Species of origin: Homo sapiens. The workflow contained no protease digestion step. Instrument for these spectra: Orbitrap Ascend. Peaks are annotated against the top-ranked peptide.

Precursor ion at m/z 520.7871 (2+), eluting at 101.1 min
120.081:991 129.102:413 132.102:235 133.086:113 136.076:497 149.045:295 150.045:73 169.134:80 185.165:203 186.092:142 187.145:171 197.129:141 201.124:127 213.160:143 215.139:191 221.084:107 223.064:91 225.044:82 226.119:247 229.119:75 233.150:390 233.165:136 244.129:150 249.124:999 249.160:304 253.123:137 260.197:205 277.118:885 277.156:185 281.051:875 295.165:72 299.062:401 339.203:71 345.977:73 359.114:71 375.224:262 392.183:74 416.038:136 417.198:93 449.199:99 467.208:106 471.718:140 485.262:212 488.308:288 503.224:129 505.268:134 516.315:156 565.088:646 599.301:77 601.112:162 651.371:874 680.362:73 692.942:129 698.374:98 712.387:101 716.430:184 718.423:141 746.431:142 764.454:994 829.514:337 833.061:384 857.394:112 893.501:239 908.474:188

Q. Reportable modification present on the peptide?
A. Nope.

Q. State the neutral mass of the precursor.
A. A neutral mass of 1039.560 Da follows from (m/z − 1.00728) × 2.

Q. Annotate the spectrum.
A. 132.102 is y1+, 260.197 is y2+, 375.224 is y3+, 488.308 is y4+, 651.371 is y5+, 764.454 is y6+, 893.501 is y7+, 277.118 is b2+, 249.124 is a2+, 201.124 is LD-CO internal, 229.119 is LD internal, 244.129 is DK internal, 249.160 is IY-CO internal, 277.156 is IY internal, 392.183 is YLD internal, 505.268 is IYLD internal, 120.081 is immonium F, 136.076 is immonium Y

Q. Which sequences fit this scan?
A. FEIYLDKI
Match confidence: firm, 99%
Other possibilities: -

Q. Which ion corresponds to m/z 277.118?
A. The peak at m/z 277.118 belongs to b2+, i.e. the first 2 residues (FE), charge 1+.

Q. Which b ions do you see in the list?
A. b2.

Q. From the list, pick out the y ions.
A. y1, y2, y3, y4, y5, y6 and y7.